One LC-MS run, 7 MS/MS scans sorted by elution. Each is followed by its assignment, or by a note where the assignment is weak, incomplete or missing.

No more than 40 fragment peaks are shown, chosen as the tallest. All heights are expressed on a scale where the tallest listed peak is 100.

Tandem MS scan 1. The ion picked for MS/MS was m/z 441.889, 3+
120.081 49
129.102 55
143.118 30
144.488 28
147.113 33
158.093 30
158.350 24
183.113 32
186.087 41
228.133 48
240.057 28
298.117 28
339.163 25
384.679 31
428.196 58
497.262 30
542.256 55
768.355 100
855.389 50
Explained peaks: 768.355 y6; 428.196 y7(2+); 129.102 y1-18; 542.256 y4; 855.389 y7; 228.133 b2; 186.087 internal NA; 147.113 y1; 384.679 y6(2+); 158.093 internal NA-28; 339.163 b4-17
Peptide: LNAGLSPEHEEK
Posterior probability: 0.90
Backbone bonds with an ion: 5 of 11 | Protein's organism: Escherichia coli | Order not fixed by the main ion series: L1-N2, A3-L5, P7-E8, H9-E11

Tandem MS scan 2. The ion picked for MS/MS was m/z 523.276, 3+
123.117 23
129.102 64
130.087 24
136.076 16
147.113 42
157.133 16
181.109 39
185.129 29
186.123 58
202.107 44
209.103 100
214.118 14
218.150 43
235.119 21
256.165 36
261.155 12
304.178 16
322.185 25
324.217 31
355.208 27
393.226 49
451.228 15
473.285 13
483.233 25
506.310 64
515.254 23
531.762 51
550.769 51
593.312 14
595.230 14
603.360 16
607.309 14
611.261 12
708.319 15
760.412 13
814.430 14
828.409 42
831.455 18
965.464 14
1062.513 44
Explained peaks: 209.103 b2; 129.102 y1-18; 506.310 b5; 550.769 b10(2+); 531.762 y9(2+); 393.226 b4; 1062.513 y9; 218.150 y2; 828.409 y7; 147.113 y1; 181.109 a2; 256.165 internal AIA; 185.129 internal AI; 355.208 y3; 483.233 y8(2+); 322.185 b3; 130.087 y1-17; 515.254 b9(2+); 235.119 internal PH; 304.178 b3-18; 157.133 internal AI-28; 603.360 b6; 451.228 internal EAIH; 595.230 internal PHC(cam)EA; 607.309 b11(2+); 965.464 y8
Peptide: HAIAIPHC(cam)EAIHAK
Posterior probability: 0.99
Backbone bonds with an ion: 11 of 13 | Protein's organism: Escherichia coli | Order not fixed by the main ion series: H1-A2, C8-E9

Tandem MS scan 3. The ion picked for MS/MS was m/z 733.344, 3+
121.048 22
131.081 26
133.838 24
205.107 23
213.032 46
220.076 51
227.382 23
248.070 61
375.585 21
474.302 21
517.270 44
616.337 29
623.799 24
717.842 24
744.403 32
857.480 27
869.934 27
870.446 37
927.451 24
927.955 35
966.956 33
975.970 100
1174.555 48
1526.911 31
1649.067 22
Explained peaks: 975.970 y18(2+); 248.070 b2; 220.076 a2; 1174.555 y10; 517.270 y4; 927.955 y17(2+) 13C; 966.956 y18-18(2+); 744.403 y6; 616.337 y5; 869.934 y16(2+); 857.480 y7; 927.451 y17(2+)
Peptide: SC(cam)PN(deam)GAISHVDDSIQVNQQK
Posterior probability: 0.90
Backbone bonds with an ion: 8 of 19 | Protein's organism: Escherichia coli | Order not fixed by the main ion series: S1-C2, G5-V10, D11-S13, N17-K20

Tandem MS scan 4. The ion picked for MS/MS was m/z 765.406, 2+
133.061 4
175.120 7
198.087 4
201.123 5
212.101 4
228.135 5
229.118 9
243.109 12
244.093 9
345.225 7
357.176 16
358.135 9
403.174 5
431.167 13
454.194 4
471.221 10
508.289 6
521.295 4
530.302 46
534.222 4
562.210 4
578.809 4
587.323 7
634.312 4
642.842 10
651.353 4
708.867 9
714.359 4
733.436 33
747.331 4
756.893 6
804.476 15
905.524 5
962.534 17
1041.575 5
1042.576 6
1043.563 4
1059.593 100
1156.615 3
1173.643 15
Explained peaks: 1059.593 y10; 530.302 y10(2+); 733.436 y6; 962.534 y9; 357.176 b3; 804.476 y7; 1173.643 y11; 243.109 internal QN; 642.842 y12-17(2+); 471.221 b4; 229.118 b2; 358.135 internal DQN; 244.093 internal DQ; 708.867 y13(2+); 345.225 y3; 587.323 y11(2+); 175.120 y1; 756.893 prec-17(2+); 508.289 y4; 1042.576 y10-17; 1041.575 y10-18; 201.123 a2; 905.524 y8; 578.809 y11-17(2+); 521.295 y10-18(2+); 651.353 y12(2+); 454.194 b4-17; 212.101 internal NP; 1156.615 y11-17
Peptide: IDQNPGTAPKYGIR
Posterior probability: 0.99
Backbone bonds with an ion: 11 of 13 | Protein's organism: Escherichia coli | Order not fixed by the main ion series: P9-K10, G12-I13

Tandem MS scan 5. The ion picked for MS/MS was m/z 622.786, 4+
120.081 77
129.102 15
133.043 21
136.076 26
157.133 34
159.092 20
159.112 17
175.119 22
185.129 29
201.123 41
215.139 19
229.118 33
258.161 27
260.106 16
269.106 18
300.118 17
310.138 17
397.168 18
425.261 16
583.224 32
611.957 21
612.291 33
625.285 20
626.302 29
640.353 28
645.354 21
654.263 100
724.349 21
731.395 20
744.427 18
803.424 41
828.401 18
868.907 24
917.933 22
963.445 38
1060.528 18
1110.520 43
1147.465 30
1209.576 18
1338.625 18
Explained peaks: 654.263 b6; 120.081 immonium F; 1110.520 y8; 201.123 internal VE-28; 963.445 y7; 612.291 y15(3+) 13C; 229.118 internal VE; 583.224 b5; 640.353 y5; 136.076 immonium Y; 868.907 y14(2+); 175.119 y1; 611.957 y15(3+); 133.043 immonium C(cam); 625.285 internal PPDSVE; 1338.625 y10; 397.168 b3; 1209.576 y9; 269.106 b2; 300.118 internal PDS; 310.138 internal PPD; 425.261 y3
Peptide: MHQDAAPPDSVEVFC(cam)YSQHLR with an M+1 precursor
Posterior probability: 0.99
Backbone bonds with an ion: 12 of 20 | Protein's organism: Escherichia coli | Order not fixed by the main ion series: M1-H2, D4-A5, P8-V11, C15-Y16, S17-Q18, H19-L20

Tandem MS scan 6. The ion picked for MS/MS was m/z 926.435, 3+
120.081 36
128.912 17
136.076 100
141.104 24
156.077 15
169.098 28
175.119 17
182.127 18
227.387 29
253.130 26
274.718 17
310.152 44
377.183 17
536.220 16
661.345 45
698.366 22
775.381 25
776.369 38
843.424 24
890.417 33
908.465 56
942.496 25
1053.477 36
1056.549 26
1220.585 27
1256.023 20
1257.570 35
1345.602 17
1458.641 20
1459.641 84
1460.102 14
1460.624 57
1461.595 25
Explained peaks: 136.076 immonium Y; 661.345 y5; 776.369 y6; 1053.477 y8; 120.081 immonium F; 1257.570 y10; 890.417 y7; 169.098 b2; 1220.585 b11; 942.496 b9; 843.424 b8; 141.104 a2; 1458.641 y12; 377.183 internal YVN; 175.119 y1
Peptide: APVSVQNFVDYVNSGFYNN(deam)TTFHR
Posterior probability: 0.70
Other contenders: APVSVQNFVDYVNSGFYN(deam)NTTFHR 0.20
These differ only in where the modification sits.
Protein's organism: Escherichia coli

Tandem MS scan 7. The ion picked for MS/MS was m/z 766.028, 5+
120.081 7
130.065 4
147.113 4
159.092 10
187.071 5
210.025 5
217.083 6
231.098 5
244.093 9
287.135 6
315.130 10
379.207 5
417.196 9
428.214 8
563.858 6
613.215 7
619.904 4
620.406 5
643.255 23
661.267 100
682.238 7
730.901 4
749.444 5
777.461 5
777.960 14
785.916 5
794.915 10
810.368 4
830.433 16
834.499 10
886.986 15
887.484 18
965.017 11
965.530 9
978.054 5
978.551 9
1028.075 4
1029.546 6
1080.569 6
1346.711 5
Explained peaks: 887.484 y7-18; 830.433 y14(2+); 886.986 y15(2+); 777.960 b16(2+); 965.017 y17(2+); 794.915 y13(2+); 834.499 b17(2+); 978.551 b20(2+) 13C; 1029.546 y18(2+); 978.054 b20(2+); 379.207 b4; 785.916 y13-18(2+); 749.444 b15(2+); 620.406 b12(2+) 13C; 1346.711 y11; 619.904 b12(2+); 147.113 y1
Peptide: GLAHPLKPVVLLGSN(deam)GLTEGVLAEIEQALEHHELIK
Posterior probability: 0.75

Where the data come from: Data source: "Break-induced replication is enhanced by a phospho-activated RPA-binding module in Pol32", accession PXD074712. Organisms in this study: Escherichia coli and Saccharomyces cerevisiae. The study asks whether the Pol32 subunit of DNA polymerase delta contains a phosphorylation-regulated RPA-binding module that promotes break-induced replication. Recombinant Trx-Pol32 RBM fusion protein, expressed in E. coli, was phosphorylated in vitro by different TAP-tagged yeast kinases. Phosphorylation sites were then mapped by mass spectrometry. Trx-Pol32 RBM kinase reactions were reduced with TCEP, alkylated with iodoacetamide, desalted, digested with trypsin, cleaned up on C18, with optional TiO2 phosphopeptide enrichment. nanoLC on PepMap Neo C18, Orbitrap Exploris 480 with FAIMS, DDA HCD. Sample conditions: material: recombinant Trx-Pol32 RBM (aa 248-264) fusion protein expressed in E. coli; treatment: in vitro kinase reaction with TAP-tagged Cdc7. Protein digestion was performed with trypsin. Instrument: Orbitrap Exploris 480 (fragmentation by HCD).